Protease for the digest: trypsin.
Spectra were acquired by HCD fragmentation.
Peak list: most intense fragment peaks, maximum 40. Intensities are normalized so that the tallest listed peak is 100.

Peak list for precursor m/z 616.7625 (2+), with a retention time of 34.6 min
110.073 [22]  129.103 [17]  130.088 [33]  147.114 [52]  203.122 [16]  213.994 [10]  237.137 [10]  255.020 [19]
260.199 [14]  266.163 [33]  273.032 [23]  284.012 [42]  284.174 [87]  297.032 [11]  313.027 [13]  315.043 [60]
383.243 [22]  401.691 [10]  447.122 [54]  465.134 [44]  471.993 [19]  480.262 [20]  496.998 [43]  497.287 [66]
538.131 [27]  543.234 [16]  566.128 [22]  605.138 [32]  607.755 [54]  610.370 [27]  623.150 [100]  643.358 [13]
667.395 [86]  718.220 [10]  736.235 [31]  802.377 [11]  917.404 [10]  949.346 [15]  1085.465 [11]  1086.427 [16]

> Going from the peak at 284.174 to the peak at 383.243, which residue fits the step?
The gap is 99.069, which matches valine (V), residue mass 99.068.

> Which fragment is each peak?
y1 147.114
y2 284.174
y3 383.243
y4 497.287
y5 610.370
y6 667.395
b4 566.128
b5 623.150
b6 736.235
b8 949.346
b9 1086.427
y1-H2O 129.103
y1-NH3 130.088
y2-H2O 266.163
y4-NH3 480.262
b5-H2O 605.138
b6-H2O 718.220
prec-H2O++ 607.755
internal VH 237.137
imm(H) 110.073

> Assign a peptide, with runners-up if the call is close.
#1 (carb)-C(cam)SDC(cam)GLNVHK [90%]